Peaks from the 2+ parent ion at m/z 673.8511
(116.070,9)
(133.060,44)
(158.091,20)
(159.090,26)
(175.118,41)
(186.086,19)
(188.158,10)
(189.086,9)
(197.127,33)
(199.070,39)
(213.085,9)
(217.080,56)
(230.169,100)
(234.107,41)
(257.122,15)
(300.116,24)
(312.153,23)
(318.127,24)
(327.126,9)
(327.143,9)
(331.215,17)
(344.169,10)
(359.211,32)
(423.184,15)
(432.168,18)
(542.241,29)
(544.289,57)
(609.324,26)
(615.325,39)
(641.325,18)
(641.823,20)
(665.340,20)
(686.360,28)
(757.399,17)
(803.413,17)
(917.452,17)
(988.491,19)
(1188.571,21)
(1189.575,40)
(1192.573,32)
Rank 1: [+229.1629]-EANAAATQWR
Match probability: 99%
Modifications: a TMT 6/10/11-plex tag on the N-terminus | Bond coverage: 7 of 9 | Observed mass: 1345.688 Da | Order not fixed by the main ion series: T7-W9
Fragment ions: 158.091 y1-NH3, 159.090 imm(W), 175.118 y1, 230.169 tag ion, 257.122 int ANA, 331.215 a1, 344.169 y2-NH3, 359.211 b1, 544.289 b3, 615.325 b4, 665.340 precursor-NH3^2, 686.360 b5, 757.399 b6, 803.413 y7, 917.452 y8, 988.491 y9

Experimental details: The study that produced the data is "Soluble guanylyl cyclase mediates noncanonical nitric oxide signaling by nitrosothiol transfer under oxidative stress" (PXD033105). Species in the dataset: Mus musculus and Rattus norvegicus. enzyme=trypsin. Source instrument: Q Exactive HF.